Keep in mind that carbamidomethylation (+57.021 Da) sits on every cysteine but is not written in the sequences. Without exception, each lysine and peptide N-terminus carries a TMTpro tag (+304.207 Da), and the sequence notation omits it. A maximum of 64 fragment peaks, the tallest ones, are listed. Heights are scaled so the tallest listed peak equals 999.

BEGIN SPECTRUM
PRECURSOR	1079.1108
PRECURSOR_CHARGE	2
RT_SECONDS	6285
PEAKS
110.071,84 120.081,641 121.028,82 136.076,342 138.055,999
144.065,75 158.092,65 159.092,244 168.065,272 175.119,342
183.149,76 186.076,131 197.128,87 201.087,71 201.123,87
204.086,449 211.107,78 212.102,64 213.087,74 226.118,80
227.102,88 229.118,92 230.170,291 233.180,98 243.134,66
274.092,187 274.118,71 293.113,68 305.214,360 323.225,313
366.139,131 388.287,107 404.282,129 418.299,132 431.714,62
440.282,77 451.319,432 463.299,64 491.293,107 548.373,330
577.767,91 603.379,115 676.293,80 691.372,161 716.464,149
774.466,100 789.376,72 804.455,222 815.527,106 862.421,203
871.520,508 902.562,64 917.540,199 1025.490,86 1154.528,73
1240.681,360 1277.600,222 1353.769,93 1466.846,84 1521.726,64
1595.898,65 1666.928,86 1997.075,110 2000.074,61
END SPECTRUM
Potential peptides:
1. WAELLPLLQQCQVVR (confidence 0.90)
Molecular formula: C92[13C]7H162N24[15N]2O25S
Calculated mass: 2156.2101 Da
Precursor mass error: -1.4 ppm
Explained intensity: 22%
Cleavages seen: 6 of 14
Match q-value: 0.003
Source protein: Ribonuclease inhibitor (RNH1, P13489)
Position in protein: 20-34
Species: Homo sapiens
Observed mass: 2156.207 Da
Residues whose order the peaks leave open: P6-V14
Matched peaks:
* 158.092 = y1-NH3
* 159.092 = W immonium
* 175.119 = y1
* 305.214 = tag ion
* 463.299 = a1
* 491.293 = b1
* 691.372 = b3
* 804.455 = b4
* 917.540 = b5
* 1240.681 = y10
* 1353.769 = y11
* 1466.846 = y12
* 1595.898 = y13
* 1666.928 = y14

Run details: Taxon: Homo sapiens. Proteins were digested with trypsin. Measured on Orbitrap Exploris 480 (HCD).